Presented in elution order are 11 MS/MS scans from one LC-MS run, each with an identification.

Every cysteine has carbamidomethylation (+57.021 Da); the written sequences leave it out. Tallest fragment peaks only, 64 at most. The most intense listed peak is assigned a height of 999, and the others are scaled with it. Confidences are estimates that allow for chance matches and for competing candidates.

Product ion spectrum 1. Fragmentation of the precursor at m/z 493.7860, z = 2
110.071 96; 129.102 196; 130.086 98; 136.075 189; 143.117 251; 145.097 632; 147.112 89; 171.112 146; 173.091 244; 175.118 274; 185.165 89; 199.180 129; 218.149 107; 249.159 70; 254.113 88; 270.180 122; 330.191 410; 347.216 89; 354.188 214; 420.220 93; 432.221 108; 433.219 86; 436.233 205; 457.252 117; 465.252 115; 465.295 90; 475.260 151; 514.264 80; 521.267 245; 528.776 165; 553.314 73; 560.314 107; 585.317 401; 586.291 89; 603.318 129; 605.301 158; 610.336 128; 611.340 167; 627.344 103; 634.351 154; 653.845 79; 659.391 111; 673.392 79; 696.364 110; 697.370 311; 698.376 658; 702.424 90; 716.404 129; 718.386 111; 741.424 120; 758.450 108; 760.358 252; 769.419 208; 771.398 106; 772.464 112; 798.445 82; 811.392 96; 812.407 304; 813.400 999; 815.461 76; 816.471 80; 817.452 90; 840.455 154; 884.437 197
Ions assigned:
mz,ion
147.112,y1 +K
218.149,y2 +A
514.264,b4
627.344,b5 +L
698.376,b6 +A
769.419,b7 +A
840.455,b8 +A
129.102,y1-H2O
130.086,y1-NH3
741.424,a7
Assignment: RDEILAAAK
Assignment confidence: 90%
Probable second peptide in the scan: AVVIATGGSGR (2+, m/z 494.28): b2 171.112, y1 175.118, b3 270.180, y7 605.301, y8 718.386, y9 817.452

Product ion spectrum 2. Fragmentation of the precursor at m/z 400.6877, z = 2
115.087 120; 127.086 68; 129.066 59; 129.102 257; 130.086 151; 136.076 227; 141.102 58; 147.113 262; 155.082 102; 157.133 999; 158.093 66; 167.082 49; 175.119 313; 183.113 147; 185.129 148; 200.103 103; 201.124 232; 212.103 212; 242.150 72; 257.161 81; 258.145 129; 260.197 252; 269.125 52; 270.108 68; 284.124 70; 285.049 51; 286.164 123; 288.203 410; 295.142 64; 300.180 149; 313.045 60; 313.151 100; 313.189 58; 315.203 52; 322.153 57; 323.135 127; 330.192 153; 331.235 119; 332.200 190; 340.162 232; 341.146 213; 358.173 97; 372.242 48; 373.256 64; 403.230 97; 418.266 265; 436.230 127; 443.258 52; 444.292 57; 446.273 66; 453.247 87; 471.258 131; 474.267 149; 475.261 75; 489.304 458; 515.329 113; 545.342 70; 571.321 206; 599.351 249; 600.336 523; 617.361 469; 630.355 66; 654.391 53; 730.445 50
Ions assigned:
mz,ion
175.119,y1 +R
436.230,y4 +GFG
158.093,y1-NH3
136.076,imm Y
Assignment: SGGYGFGR
Assignment confidence: 90%

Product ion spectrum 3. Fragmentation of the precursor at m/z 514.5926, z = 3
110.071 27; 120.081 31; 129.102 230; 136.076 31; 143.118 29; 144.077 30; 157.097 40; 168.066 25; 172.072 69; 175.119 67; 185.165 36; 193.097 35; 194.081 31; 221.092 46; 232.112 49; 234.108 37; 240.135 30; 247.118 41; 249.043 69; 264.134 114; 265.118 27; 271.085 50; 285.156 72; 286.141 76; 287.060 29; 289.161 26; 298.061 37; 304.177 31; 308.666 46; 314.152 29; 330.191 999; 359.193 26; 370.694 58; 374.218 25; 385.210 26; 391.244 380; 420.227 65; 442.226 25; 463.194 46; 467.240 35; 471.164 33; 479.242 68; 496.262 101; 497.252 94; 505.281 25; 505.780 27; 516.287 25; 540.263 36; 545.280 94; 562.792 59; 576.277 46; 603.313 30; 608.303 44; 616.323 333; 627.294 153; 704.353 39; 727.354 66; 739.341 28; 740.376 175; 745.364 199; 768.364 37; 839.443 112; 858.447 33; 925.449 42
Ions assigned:
mz,ion
603.313,y6
704.353,y7 +T
240.135,b4(2+)
608.303,b5 +E
739.341,b6 +M
627.294,b11(2+)
129.102,y1-H2O
110.071,imm H
Assignment: LEHVEMVTADQAAK
Assignment confidence: 90%
Probable second peptide in the scan: NGIEPCIAR (2+, m/z 515.26): b2 172.072, y1 175.119, b3 285.156, y5 616.323, y6 745.364, y7 858.447

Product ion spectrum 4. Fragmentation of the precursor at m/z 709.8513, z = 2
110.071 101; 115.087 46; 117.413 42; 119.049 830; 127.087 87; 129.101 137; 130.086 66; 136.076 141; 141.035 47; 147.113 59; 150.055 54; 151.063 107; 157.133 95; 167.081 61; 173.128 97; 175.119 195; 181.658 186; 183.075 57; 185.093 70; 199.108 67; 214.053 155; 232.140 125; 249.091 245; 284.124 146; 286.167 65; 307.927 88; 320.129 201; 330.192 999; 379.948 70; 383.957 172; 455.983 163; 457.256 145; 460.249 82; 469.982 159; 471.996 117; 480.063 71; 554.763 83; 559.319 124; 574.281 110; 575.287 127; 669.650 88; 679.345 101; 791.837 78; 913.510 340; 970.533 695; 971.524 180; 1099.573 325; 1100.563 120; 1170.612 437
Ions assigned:
mz,ion
175.119,y1 +R
232.140,y2 +G
460.249,y4 +VE
559.319,y5 +V
913.510,y9
457.256,y9(2+)
970.533,y10 +G
1099.573,y11 +E
1170.612,y12 +A
249.091,b2 +TM[+15.9949]
320.129,b3 +A
185.093,b2-CH4SO
284.124,int. EGP
Assignment: TM[+15.9949]AEGPGSIVVEGR
Assignment confidence: 99%

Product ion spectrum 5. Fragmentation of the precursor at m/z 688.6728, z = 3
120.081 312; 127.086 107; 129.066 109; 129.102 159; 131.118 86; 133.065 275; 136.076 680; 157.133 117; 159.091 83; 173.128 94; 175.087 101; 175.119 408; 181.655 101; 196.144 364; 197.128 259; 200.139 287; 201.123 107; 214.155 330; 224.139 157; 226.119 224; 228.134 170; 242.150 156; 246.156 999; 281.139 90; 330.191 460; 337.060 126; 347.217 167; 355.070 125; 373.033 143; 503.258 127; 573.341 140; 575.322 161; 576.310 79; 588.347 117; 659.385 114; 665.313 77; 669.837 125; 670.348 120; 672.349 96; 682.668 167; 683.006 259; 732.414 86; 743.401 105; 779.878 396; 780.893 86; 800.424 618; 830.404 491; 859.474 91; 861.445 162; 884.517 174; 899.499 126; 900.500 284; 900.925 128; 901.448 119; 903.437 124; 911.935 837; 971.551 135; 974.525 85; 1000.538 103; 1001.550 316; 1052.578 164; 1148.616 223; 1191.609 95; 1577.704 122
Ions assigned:
mz,ion
175.119,y1 +R
246.156,y2 +A
669.837,y11(2+)
779.878,y13(2+) +GY
830.404,y14(2+) +T
911.935,y15(2+) +Y
242.150,b2 +QI
224.139,b2-H2O
900.925,b15-H2O(2+)
214.155,a2
682.668,parent-H2O(3+)
173.128,int. VT-CO
201.123,int. VT
136.076,imm Y
683.006,parent-H2O(3+) isotope
Assignment: QIYTGYTERDYVTIDAR
Assignment confidence: 90%
Probable second peptide in the scan: NLFTVGATPEVAR (2+, m/z 687.87): b2 228.134, b5 575.322, y7 743.401, y8 800.424, y9 899.499, y10 1000.538

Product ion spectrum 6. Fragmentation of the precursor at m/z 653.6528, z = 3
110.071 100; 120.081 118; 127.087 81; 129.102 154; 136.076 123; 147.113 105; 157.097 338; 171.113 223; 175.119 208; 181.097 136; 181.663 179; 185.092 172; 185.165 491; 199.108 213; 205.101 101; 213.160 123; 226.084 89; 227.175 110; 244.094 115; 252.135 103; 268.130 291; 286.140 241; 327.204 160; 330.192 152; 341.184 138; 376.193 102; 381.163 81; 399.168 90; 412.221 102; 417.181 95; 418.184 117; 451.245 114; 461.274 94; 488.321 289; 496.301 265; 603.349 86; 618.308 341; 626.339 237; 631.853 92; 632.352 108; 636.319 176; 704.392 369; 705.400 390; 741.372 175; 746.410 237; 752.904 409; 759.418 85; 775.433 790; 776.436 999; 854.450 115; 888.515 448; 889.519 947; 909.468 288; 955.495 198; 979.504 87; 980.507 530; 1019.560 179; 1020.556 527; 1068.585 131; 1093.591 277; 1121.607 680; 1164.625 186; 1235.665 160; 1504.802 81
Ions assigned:
mz,ion
175.119,y1 +R
376.193,y4 +SGG
626.339,y6 +HL
741.372,y7 +D
854.450,y8 +L
955.495,y9 +T
1068.585,y10 +L
199.108,b2 +TP
1121.607,y11-H2O
181.097,b2-H2O
171.113,a2
110.071,imm H
Assignment: TPTACAM[+15.9949]AALTLDHLSGGR
Assignment confidence: 90%
Probable second peptide in the scan: IVNEPTAAALAYGLDKGEK (3+, m/z 654.02): y1 147.113, b2 213.160, b3 327.204, y4 461.274, y7 746.410, y8 909.468, y9 980.507, y10 1093.591, y11 1164.625, y12 1235.665, y15 1504.802

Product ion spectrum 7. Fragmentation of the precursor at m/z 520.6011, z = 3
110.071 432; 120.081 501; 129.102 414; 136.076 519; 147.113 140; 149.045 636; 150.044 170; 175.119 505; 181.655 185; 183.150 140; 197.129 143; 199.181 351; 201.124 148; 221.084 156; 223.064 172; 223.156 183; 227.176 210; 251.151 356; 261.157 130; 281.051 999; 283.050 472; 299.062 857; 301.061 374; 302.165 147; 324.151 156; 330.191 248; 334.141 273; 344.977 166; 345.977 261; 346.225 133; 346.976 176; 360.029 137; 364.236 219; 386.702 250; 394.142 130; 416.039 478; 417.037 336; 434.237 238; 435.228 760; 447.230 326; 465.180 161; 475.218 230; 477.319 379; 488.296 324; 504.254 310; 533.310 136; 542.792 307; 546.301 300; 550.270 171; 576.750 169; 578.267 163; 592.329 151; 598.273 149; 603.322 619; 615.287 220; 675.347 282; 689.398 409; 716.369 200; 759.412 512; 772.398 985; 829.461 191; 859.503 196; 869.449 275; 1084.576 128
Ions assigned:
mz,ion
175.119,y1 +R
447.230,y4 +NSA
546.301,y5 +V
675.347,y6 +E
772.398,y7 +P
386.702,y7(2+)
869.449,y8 +P
435.228,y8(2+)
394.142,b3 +MDF
465.180,b4 +A
578.267,b5 +L
550.270,a5
334.141,int. DFA
120.081,imm F
Assignment: MDFALLPPEVNSAR
Assignment confidence: 99%

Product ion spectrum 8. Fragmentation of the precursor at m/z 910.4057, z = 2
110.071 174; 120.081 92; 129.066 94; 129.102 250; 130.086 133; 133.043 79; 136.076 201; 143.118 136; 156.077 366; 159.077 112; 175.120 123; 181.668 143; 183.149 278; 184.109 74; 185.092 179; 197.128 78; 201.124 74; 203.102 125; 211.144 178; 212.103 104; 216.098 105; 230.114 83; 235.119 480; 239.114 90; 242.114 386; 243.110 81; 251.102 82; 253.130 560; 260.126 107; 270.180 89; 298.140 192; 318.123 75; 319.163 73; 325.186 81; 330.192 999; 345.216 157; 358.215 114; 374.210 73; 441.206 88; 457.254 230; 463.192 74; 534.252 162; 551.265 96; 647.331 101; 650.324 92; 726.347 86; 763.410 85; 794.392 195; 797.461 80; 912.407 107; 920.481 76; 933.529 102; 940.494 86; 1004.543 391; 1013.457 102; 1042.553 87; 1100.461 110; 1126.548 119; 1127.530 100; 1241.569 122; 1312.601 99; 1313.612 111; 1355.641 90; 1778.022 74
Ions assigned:
mz,ion
175.120,y1 +R
726.347,y5
912.407,y7 +GE
1013.457,y8 +T
1126.548,y9 +L
1241.569,y10 +D
1312.601,y11 +A
129.066,b2 +AG
230.114,b3 +T
318.123,y2-NH3
212.103,b3-H2O
120.081,imm F
133.043,imm C(cam)
136.076,imm Y
1313.612,y11 isotope
Assignment: AGTDYADLTGELMFCR
Assignment confidence: 90%

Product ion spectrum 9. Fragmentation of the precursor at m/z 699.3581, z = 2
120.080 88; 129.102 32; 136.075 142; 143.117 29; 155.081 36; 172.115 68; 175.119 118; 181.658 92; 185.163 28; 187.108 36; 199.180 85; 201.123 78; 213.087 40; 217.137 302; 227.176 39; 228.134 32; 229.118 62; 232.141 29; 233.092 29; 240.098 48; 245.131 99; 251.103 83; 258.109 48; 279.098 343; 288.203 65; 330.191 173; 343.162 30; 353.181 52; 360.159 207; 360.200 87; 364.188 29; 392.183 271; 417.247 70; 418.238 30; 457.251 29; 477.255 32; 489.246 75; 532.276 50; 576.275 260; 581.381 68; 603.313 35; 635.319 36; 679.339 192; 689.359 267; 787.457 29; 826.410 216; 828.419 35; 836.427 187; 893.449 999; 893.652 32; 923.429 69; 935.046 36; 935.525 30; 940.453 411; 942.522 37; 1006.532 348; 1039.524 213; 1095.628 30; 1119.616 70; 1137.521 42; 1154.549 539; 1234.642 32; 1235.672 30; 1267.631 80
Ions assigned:
mz,ion
175.119,y1 +R
232.141,y2 +G
360.200,y4 +GA
489.246,y5 +E
576.275,y6 +S
689.359,y7 +L
836.427,y8 +F
893.449,y9 +G
1006.532,y10 +L
1119.616,y11 +L
1234.642,y12 +D
279.098,b2 +YD
392.183,b3 +L
251.103,a2
364.188,a3
199.180,int. LL-CO
201.123,int. LS
227.176,int. LL
229.118,int. DL
240.098,int. EGA-H2O
258.109,int. EGA
120.080,imm F
136.075,imm Y
Assignment: YDLLGFLSEGAGR
Assignment confidence: 99%
Probable second peptide in the scan: MLDVNFFDELR (2+, m/z 699.84): b2 245.131, y2 288.203, b3 360.159, y3 417.247, y4 532.276, y5 679.339, y6 826.410, y7 940.453, y8 1039.524, y9 1154.549, y10 1267.631

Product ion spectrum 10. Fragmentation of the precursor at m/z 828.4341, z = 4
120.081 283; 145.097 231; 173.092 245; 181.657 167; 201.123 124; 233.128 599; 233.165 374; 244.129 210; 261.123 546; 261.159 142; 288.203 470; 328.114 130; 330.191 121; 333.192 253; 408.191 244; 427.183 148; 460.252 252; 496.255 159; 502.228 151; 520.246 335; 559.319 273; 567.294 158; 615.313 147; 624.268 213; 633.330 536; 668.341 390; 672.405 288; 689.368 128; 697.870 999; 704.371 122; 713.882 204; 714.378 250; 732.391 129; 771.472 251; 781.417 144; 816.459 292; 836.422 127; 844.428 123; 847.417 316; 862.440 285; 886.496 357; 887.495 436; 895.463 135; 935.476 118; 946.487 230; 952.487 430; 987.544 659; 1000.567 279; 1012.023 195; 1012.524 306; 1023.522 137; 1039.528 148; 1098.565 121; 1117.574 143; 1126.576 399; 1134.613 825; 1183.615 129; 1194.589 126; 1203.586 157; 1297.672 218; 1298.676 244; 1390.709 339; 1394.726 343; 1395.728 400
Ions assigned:
mz,ion
333.192,y2 +WK
496.255,y3 +Y
567.294,y4 +A
668.341,y5 +T
781.417,y6 +I
895.463,y7 +N
952.487,y8 +G
1023.522,y9 +A
1194.589,y11 +GN
1390.709,y13 +PV
1012.023,y19(2+)
1126.576,y22(2+) +GTA
173.092,b2 +TA
244.129,b3 +A
633.330,b6 +FEI
732.391,b7 +V
847.417,b8 +D
946.487,b9 +V
1117.574,y22-H2O(2+)
502.228,b5-H2O
615.313,b6-H2O
714.378,b7-H2O
145.097,a2
120.081,imm F
1012.524,y19(2+) isotope
Assignment: TAAFEIVDVLGTAPDVHALPVGNAGNITAYWK
Assignment confidence: 99%
Probable second peptide in the scan: FLPYFTDVIVGDLR (2+, m/z 827.95): b2 261.159, y2 288.203, y4 460.252, y5 559.319, y6 672.405, y7 771.472, y8 886.496, y9 987.544, y10 1134.613, y11 1297.672, y12 1394.726

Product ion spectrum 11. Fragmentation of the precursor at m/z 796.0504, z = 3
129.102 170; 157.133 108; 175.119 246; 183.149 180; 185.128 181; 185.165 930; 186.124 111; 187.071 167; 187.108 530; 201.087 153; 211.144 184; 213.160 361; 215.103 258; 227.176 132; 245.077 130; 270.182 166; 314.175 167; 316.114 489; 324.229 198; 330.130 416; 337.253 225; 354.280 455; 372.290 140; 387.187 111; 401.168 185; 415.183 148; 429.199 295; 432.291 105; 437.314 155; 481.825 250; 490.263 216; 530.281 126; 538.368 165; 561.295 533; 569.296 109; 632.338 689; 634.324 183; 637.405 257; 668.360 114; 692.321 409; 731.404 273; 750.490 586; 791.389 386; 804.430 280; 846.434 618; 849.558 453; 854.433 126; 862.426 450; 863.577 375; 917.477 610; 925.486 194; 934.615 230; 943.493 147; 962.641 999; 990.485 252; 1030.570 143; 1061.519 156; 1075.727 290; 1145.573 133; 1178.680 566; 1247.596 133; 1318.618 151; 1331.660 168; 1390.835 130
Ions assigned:
mz,ion
175.119,y1 +R
692.321,y5
791.389,y6 +V
862.426,y7 +A
990.485,y8 +Q
1061.519,y9 +A
1247.596,y11 +DA
1318.618,y12 +A
215.103,b2 +DV
330.130,b3 +D
401.168,b4 +A
187.108,a2
569.296,int. PLETQ
668.360,int. PLETQV
Assignment: DVDAPLETQVADAAQAVMEAWR
Assignment confidence: 99%
Probable second peptide in the scan: VITTDLAQTLGEDLADVAATVDR (3+, m/z 796.42): b2 213.160, y4 490.263, b5 530.281, y6 632.338, y7 731.404, y8 846.434, y9 917.477

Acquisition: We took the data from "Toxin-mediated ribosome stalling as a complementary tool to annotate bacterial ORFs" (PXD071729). Sample species: Mycobacterium tuberculosis H37Rv. The protein sample was treated with trypsin for digestion. Acquired on Orbitrap Eclipse.